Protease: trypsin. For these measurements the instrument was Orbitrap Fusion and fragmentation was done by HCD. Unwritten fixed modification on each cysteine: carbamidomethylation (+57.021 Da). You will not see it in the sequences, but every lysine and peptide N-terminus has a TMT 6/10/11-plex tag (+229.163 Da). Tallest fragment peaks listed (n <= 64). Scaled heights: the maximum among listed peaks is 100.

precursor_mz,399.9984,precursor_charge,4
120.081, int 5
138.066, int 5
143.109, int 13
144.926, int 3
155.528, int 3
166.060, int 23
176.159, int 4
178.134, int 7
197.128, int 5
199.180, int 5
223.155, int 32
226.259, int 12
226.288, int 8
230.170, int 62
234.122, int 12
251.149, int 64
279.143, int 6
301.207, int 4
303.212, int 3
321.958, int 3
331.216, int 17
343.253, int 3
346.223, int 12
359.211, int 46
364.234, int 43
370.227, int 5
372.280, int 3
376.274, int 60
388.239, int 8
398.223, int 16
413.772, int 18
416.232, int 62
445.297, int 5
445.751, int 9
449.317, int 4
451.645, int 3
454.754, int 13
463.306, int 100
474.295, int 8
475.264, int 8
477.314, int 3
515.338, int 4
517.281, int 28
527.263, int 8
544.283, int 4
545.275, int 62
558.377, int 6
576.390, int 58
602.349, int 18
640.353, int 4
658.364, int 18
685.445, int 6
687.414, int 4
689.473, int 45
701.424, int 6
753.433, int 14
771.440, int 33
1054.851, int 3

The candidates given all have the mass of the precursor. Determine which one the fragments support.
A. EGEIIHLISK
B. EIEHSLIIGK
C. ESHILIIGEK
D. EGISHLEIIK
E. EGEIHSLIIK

EGEIIHLISK, option A. Matched b and y fragment ions: 11 for A, 2 for B, 2 for C, 3 for D and 5 for E.

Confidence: 99%
Fragment assignments: 376.274 -> y1; 463.306 -> y2; 576.390 -> y3; 689.473 -> y4; 413.772 -> y5²⁺; 359.211 -> b1; 416.232 -> b2; 545.275 -> b3; 658.364 -> b4; 771.440 -> b5; 454.754 -> b6²⁺; 445.297 -> y2-H2O; 223.155 -> y2-H2O²⁺; 558.377 -> y3-H2O; 398.223 -> b2-H2O; 527.263 -> b3-H2O; 640.353 -> b4-H2O; 753.433 -> b5-H2O; 445.751 -> b6-H2O²⁺; 602.349 -> b9-H2O²⁺; 331.216 -> a1; 388.239 -> a2; 517.281 -> a3; 251.149 -> int IH; 364.234 -> int IIH; 477.314 -> int IIHL; 230.170 -> whole tag